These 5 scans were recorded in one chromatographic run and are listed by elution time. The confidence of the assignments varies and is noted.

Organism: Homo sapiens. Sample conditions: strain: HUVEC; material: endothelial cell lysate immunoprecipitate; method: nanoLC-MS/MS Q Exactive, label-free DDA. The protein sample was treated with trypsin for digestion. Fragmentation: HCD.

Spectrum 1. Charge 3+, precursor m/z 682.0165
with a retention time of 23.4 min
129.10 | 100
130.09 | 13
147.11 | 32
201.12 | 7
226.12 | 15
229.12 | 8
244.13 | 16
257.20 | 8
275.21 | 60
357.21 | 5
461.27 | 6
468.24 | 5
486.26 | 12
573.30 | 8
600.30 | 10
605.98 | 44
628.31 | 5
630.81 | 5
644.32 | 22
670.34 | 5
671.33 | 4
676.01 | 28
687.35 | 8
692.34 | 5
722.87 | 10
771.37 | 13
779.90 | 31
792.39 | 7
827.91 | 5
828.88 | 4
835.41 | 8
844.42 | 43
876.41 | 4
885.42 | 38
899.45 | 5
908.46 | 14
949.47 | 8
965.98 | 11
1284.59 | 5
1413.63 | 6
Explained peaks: y1-H2O = 129.10, y1-NH3 = 130.09, y1 = 147.11, a2 = 201.12, b2 = 229.12, internal DK = 244.13, y2-H2O = 257.20, y2 = 275.21, b3 = 357.21, y4 = 461.27, b4-H2O = 468.24, b4 = 486.26, y10²⁺ = 573.30, b5 = 600.30, y16³⁺ = 605.98, b11²⁺ = 628.31, y11²⁺ = 630.81, y6-NH3 = 644.32, b6 = 671.33, precursor-H2O³⁺ = 676.01, y12²⁺ = 687.35, b12²⁺ = 692.34, y13²⁺ = 722.87, y14²⁺ = 779.90, b14²⁺ = 792.39, b15²⁺ = 827.91, y15-H2O²⁺ = 835.41, y15²⁺ = 844.42, b16-H2O²⁺ = 876.41, b16²⁺ = 885.42, b8 = 899.45, y16²⁺ = 908.46, b17²⁺ = 949.47, y17²⁺ = 965.98
Likeliest peptide: LDKENALDRAEQAEADKK
Confidence: toss-up
Lower-ranked matches: LDKENAIDRAEQAEADKK (toss-up)
The I/L forms fit the peaks equally well.

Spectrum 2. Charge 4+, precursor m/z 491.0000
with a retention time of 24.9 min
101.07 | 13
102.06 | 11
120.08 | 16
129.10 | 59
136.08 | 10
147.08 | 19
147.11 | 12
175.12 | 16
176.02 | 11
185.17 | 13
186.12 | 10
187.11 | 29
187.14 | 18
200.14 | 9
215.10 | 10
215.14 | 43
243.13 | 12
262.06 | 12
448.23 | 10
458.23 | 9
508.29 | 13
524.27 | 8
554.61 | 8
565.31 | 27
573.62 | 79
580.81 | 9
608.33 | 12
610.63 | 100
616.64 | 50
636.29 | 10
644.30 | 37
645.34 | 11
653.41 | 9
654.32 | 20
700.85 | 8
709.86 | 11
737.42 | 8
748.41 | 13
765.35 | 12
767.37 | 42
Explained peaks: Imm-E = 102.06, y1 = 175.12, a2 = 215.14, b2 = 243.13, y3 = 448.23, y8²⁺ = 524.27, y13³⁺ = 554.61, y14³⁺ = 573.62, y9²⁺ = 580.81, y15³⁺ = 616.64, y10²⁺ = 645.34, y11-H2O²⁺ = 700.85, y11²⁺ = 709.86, y12²⁺ = 767.37
Likeliest peptide: IEGKDEEIKRAEDLC(+57.02)R
Confidence: near certain

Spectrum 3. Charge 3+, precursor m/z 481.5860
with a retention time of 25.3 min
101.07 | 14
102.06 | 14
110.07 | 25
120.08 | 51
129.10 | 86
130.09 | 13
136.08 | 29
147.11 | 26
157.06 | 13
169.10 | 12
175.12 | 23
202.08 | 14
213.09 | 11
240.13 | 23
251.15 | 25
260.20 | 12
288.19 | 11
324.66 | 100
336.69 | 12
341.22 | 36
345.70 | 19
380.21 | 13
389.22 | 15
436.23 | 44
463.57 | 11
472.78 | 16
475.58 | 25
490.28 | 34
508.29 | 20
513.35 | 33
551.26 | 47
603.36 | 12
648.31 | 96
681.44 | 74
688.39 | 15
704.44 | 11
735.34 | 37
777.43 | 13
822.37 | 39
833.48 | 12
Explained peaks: a1 = 102.06, Imm-H = 110.07, Imm-F = 120.08, y1 = 175.12, internal PD = 213.09, b2-H2O = 240.13, internal LH = 251.15, y5²⁺ = 324.66, b6-H2O²⁺ = 345.70, b7-H2O²⁺ = 389.22, y3 = 436.23, precursor-H2O³⁺ = 475.58, b4-H2O = 490.28, b4 = 508.29, y4 = 551.26, b5-H2O = 603.36, y5 = 648.31, y6 = 735.34, b7-H2O = 777.43, y7 = 822.37
Likeliest peptide: EKLHLSSPDNFR
Confidence: near certain

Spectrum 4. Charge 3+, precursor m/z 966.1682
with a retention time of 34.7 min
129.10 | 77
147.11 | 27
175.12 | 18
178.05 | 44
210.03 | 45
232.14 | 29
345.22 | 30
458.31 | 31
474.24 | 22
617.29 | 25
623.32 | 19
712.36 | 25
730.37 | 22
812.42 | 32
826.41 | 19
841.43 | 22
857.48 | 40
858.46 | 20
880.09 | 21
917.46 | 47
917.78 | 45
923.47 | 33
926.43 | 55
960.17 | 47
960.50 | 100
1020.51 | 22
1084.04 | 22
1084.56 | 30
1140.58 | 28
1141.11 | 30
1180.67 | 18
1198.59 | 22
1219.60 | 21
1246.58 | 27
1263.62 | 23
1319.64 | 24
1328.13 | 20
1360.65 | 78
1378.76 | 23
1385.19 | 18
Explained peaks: y1 = 147.11, b5 = 617.29, y11²⁺ = 623.32, b12²⁺ = 712.36, b6 = 730.37, b14²⁺ = 826.41, y15²⁺ = 841.43, b7 = 858.46, precursor-H2O³⁺ = 960.17, precursor-NH3³⁺ = 960.50, y19²⁺ = 1084.04, y20²⁺ = 1140.58, b10-NH3 = 1198.59, y22²⁺ = 1263.62, y23-NH3²⁺ = 1319.64, y23²⁺ = 1328.13, y12 = 1360.65
Likeliest peptide: KLEMDLKDLEAHIDSANKNRDEAIK
Confidence: very likely

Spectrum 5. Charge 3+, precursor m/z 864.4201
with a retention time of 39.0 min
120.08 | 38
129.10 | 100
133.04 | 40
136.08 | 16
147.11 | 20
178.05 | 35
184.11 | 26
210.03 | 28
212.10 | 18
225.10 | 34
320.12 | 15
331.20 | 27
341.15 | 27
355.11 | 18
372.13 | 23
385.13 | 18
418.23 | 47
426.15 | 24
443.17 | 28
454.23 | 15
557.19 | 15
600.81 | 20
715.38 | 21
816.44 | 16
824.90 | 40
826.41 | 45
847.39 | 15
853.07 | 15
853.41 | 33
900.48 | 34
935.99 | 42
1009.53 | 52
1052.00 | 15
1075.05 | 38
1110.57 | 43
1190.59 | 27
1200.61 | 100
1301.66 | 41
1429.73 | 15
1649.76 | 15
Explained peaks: Imm-F = 120.08, y1-H2O = 129.10, Imm-C(cam) = 133.04, y1 = 147.11, a2 = 184.11, b2 = 212.10, y3 = 331.20, b3-NH3 = 355.11, b3 = 372.13, y4 = 418.23, b4-NH3 = 426.15, b4 = 443.17, b5-NH3 = 557.19, y12²⁺ = 600.81, y14²⁺ = 715.38, y8 = 816.44, y24³⁺ = 826.41, y18²⁺ = 900.48, y19²⁺ = 935.99, y20²⁺ = 1009.53, y21²⁺ = 1075.05, y22²⁺ = 1110.57, y23²⁺ = 1190.59, y12 = 1200.61, y13 = 1301.66, y14 = 1429.73
Likeliest peptide: NPC(+57.02)AMFAAGEIKTPTGEGLLDSPSK
Confidence: near certain